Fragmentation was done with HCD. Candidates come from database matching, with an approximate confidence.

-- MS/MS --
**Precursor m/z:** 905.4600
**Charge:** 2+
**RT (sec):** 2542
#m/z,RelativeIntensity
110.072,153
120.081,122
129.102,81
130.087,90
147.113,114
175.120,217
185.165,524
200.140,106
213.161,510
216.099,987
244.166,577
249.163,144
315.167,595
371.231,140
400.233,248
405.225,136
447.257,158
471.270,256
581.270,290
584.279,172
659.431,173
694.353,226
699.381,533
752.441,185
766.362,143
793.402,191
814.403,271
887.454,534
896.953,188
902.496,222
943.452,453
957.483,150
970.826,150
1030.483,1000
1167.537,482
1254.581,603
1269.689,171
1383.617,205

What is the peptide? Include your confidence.
VLLTESHSEDEVAGPAR
Posterior probability: 99%
Runners-up: none

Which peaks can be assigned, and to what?
y1 (175.120); y4 (400.233); y5 (471.270); y7 (699.381); y8 (814.403); y9 (943.452); y10 (1030.483); y11 (1167.537); y11^2 (584.279); y12 (1254.581); y13 (1383.617); b2 (213.161); a2 (185.165); precursor-NH3^2 (896.953); imm(H) (110.072)

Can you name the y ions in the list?
y1, y4, y5, y7, y8, y9, y10, y11, y12 and y13.

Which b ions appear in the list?
b2.

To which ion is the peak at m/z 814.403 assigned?
m/z 814.403 corresponds to y8, i.e. the last 8 residues (DEVAGPAR), charge 1+.

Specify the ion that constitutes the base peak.
m/z 1030.483 is due to y10, that is, the last 10 residues (SEDEVAGPAR), charge 1+.